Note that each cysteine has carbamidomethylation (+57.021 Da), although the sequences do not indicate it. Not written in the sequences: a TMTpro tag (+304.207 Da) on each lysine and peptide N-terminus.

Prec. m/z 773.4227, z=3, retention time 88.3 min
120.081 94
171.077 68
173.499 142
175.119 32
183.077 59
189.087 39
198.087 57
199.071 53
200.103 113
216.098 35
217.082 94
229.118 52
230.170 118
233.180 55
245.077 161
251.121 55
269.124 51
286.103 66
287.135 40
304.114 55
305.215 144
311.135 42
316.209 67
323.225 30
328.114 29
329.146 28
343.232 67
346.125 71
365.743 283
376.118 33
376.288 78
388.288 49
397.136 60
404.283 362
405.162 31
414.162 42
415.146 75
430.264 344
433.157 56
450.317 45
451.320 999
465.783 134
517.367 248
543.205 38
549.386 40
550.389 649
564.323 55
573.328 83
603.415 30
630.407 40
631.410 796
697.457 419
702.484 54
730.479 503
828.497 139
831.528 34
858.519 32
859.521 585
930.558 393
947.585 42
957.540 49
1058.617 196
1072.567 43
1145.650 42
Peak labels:
451.320 y1
550.389 y2
697.457 y3
828.497 y4
957.540 y5
1072.567 y6
404.283 b1
517.367 b2
631.410 b3
730.479 b4
859.521 b5
930.558 b6
1058.617 b7
1145.650 b8
376.288 a1
603.415 a3
702.484 a4
831.528 a5
171.077 int. ST-H2O
189.087 int. ST
198.087 int. QS-H2O
199.071 int. TD-H2O
200.103 int. AQ
216.098 int. QS
217.082 int. TD
229.118 int. VE
245.077 int. DE
269.124 int. AQS-H2O
286.103 int. STD-H2O
287.135 int. AQS
304.114 int. STD
311.135 int. EAQ-H2O
328.114 int. TDE-H2O
329.146 int. EAQ
346.125 int. TDE
376.118 int. DEM
433.157 int. STDE
120.081 F immonium
305.215 intact tag
Potential peptides:
1. VLNVEAQSTDEMFVK, very high, 99%
PTMs: only the fixed ones | Chemical formula: C90[13C]14H170N20[15N]4O32S | Precursor mass error: -1.0 ppm | Share of listed intensity explained: 78% | Protein match: Leukocyte surface antigen CD47 (Cd47, P97829) | Order not shown by the fragments: none

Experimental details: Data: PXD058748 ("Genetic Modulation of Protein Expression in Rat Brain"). Organism of origin: Rattus norvegicus. Recorded for this sample: material: whole brain. The proteins had been digested by trypsin. Which instrument and fragmentation? Orbitrap Fusion and HCD.